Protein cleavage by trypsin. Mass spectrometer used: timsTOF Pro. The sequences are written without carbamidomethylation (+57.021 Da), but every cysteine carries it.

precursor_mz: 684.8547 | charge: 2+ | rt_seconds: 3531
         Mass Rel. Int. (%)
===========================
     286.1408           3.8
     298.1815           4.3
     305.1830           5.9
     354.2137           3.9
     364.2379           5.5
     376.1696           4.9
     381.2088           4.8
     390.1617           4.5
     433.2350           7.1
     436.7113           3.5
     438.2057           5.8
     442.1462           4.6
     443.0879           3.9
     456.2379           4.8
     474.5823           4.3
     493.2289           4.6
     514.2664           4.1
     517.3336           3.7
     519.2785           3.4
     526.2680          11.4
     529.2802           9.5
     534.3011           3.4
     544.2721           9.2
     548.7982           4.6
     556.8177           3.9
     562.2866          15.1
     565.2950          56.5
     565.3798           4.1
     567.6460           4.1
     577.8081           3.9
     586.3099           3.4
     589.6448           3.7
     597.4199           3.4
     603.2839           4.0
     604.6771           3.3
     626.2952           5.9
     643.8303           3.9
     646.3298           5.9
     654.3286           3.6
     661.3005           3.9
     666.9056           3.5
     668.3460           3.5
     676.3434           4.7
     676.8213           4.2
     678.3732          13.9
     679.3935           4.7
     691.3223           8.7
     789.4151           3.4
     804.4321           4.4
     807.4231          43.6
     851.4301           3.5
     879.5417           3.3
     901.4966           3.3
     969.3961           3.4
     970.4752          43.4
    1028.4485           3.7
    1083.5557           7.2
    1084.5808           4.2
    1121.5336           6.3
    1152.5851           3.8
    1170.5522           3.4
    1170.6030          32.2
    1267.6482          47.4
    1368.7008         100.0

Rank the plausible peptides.
TPSLYELPYGTK (99%)

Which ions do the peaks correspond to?
y3 at 305.1830 | y5 at 565.2950 | y6 at 678.3732 | y7 at 807.4231 | y8 at 970.4752 | y9 at 1083.5557 | y10 at 1170.6030 | y11 at 1267.6482 | b3 at 286.1408 | b5 at 562.2866 | b6 at 691.3223 | b10 at 1121.5336 | y7-H2O at 789.4151 | y10-H2O at 1152.5851 | b4-H2O at 381.2088 | b5-H2O at 544.2721 | prec-NH3++ at 676.3434 | prec at 1368.7008 | int SLYE at 493.2289 | int LYEL at 519.2785

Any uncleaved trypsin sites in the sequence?
The peptide contains none.